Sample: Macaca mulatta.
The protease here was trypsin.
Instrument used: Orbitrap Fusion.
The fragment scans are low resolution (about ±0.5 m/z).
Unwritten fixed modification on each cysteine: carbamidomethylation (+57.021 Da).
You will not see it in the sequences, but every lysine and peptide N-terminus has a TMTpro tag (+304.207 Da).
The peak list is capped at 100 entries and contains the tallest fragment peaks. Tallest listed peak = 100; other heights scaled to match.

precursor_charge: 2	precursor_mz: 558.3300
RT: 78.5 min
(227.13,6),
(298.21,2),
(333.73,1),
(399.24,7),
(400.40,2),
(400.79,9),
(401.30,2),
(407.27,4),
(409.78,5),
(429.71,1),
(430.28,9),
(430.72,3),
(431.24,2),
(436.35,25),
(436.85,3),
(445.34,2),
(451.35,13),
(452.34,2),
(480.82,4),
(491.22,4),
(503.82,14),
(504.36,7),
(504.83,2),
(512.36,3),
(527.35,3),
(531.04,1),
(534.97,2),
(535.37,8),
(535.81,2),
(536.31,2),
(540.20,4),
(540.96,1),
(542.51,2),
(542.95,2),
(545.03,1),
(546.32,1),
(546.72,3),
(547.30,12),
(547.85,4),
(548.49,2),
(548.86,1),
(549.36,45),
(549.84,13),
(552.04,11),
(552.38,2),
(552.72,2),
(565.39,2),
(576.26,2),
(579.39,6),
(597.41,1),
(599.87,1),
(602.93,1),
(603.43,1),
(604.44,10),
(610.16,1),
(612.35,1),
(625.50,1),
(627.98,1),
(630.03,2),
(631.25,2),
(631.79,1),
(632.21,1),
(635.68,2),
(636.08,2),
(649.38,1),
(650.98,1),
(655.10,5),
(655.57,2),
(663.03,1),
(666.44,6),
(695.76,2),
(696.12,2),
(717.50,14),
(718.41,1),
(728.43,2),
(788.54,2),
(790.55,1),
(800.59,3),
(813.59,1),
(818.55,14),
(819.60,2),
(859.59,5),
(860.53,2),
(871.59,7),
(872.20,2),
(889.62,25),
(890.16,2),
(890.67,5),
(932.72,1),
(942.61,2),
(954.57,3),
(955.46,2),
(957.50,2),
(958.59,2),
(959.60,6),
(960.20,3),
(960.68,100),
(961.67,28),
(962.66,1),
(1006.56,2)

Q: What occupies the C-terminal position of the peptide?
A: H (histidine).

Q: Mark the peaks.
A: 227.13 y2, 298.21 y3, 399.24 y4, 400.40 y4 isotope, 491.22 b1, 512.36 y5, 549.36 prec-H2O++, 604.44 b2, 717.50 b3, 718.41 b3 isotope, 800.59 b4-H2O, 818.55 b4, 819.60 b4 isotope, 871.59 b5-H2O, 889.62 b5, 960.68 b6, 961.67 b6 isotope

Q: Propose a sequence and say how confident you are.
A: WILTAAH
How sure: 99%